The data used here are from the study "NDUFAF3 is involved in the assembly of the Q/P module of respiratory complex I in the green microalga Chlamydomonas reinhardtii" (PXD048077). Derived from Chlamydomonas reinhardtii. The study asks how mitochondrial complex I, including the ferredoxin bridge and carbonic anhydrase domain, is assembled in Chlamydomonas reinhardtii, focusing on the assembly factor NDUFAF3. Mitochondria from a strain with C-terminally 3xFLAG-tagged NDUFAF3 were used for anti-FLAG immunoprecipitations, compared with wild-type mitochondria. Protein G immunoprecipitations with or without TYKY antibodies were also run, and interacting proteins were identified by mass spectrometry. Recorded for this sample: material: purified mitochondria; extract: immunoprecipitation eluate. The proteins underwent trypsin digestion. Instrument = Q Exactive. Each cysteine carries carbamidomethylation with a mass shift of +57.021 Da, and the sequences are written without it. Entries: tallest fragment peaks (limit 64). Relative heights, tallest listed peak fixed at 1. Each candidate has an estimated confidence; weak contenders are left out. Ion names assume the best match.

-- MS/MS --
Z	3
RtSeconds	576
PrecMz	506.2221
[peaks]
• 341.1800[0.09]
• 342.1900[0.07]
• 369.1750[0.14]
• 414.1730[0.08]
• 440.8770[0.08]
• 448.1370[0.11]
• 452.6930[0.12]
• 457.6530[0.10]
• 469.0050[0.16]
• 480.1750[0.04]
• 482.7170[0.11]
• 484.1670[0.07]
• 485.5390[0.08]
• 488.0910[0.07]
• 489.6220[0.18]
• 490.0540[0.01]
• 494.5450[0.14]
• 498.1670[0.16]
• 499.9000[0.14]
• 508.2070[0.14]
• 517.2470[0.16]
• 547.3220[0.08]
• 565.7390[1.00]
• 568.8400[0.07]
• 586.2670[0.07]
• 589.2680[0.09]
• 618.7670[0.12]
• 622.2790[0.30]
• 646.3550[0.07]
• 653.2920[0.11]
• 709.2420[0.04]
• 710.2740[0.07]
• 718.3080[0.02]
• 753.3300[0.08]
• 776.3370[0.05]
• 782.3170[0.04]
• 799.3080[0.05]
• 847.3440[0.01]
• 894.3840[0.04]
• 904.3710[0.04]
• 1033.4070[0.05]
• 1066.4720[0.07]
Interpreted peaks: 718.3080 (y7); 847.3440 (y8); 904.3710 (y9); 452.6930 (y9^2); 1033.4070 (y10); 565.7390 (y11^2); 622.2790 (y12^2); 508.2070 (y10-H2O^2); 369.1750 (b4-H2O)
Top candidate: DGTLPEGESSGHGHH
Probability: 0.90
Formula: C61H89N21O25
Mass error: +7.0 ppm
Explained intensity: 39%
Backbone bonds with an ion: 6 of 14
Protein match: Uncharacterized protein (CHLRE_17g725400v5, A8J6N0)
Neutral mass: 1515.644 Da